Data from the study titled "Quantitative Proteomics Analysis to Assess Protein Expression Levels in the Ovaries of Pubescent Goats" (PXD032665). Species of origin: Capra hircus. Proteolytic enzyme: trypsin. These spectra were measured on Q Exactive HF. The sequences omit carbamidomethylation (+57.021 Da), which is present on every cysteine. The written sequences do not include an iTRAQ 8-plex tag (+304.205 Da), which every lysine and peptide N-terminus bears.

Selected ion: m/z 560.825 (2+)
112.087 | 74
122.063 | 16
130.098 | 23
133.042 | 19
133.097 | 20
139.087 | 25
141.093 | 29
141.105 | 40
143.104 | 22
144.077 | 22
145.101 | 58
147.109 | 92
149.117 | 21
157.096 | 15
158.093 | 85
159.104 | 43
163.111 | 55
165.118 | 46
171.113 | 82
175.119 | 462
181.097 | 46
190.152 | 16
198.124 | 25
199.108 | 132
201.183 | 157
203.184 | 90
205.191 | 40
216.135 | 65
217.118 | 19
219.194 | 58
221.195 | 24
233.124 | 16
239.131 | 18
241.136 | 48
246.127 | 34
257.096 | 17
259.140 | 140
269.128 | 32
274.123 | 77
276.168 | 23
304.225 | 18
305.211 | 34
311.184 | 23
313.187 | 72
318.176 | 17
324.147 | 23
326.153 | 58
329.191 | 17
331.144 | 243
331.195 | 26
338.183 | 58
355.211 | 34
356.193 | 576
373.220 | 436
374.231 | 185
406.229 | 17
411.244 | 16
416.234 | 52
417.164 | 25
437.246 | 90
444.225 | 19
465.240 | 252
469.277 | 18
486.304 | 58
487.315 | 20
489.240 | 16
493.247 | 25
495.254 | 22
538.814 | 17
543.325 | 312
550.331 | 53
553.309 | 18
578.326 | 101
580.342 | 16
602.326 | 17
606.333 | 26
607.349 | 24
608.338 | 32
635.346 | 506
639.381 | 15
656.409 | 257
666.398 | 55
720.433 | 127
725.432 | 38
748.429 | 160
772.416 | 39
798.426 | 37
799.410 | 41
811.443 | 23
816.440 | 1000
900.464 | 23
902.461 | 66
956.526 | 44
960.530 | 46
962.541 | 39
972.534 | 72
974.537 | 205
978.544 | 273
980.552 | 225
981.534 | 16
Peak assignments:
y1 +R 175.119
y2 +T 276.168
y3 +P 373.220
y4 +I 486.304
y5 +G 543.325
y6 +L 656.409
b1 +C 465.240
b2 +L 578.326
b3 +G 635.346
b4 +I 748.429
y1-NH3 158.093
y2-NH3 259.140
y3-H2O 355.211
y3-NH3 356.193
y4-NH3 469.277
y6-NH3 639.381
a1 437.246
a2 550.331
a3 607.349
a4 720.433
internal LG 171.113
internal PT-H2O 181.097
internal PT 199.108
immonium R-NH3 112.087
immonium C(cam) 133.042
intact tag 305.211
Proposed peptide: CLGIPTR, almost certain, 99%
PTMs: only the fixed ones
Theoretical neutral mass: 1119.6377 Da
Intensity explained: 47%
Precursor neutral mass: 1119.635 Da
Stretches of unproven order: none